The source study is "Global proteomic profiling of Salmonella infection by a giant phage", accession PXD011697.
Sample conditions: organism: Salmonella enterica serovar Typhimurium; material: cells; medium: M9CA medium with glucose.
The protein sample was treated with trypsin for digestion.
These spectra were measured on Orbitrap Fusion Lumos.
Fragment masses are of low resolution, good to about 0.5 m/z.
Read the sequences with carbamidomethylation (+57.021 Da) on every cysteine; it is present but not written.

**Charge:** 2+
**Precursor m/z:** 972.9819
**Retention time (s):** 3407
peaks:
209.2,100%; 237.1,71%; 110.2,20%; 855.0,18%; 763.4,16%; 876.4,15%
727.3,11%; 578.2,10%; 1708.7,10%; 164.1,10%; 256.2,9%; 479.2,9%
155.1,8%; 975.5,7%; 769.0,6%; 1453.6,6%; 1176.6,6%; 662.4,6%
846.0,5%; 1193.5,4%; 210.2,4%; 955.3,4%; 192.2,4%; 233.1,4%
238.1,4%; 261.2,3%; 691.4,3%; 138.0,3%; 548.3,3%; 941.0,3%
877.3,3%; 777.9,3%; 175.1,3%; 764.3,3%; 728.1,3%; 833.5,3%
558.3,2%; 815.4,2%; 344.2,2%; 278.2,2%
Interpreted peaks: y1 at 175.1; a2 at 209.2; b2 at 237.1; y9-18^2 at 479.2; y5 at 548.3; y6 at 662.4; y12^2 at 727.3; y7 at 763.4; y7 iso1 at 764.3; y13-18^2 at 769.0; y13^2 at 777.9; y15-18^2 at 846.0; y15^2 at 855.0; y8 at 876.4; y8 iso1 at 877.3; y9 at 975.5; y10-17 at 1176.6; y10 at 1193.5; y12 at 1453.6; y15 at 1708.7
Hits:
  HVPGTPYW(diox)VITNTNTGR [high, 90%]
Formula: C86H129N25O27
Calculated monoisotopic mass: 1943.9490 Da
Error: +0.1 ppm
Share of listed intensity explained: 74%
Order not shown by the fragments: H1-V2, P3-G4, P6-Y7, T13-G16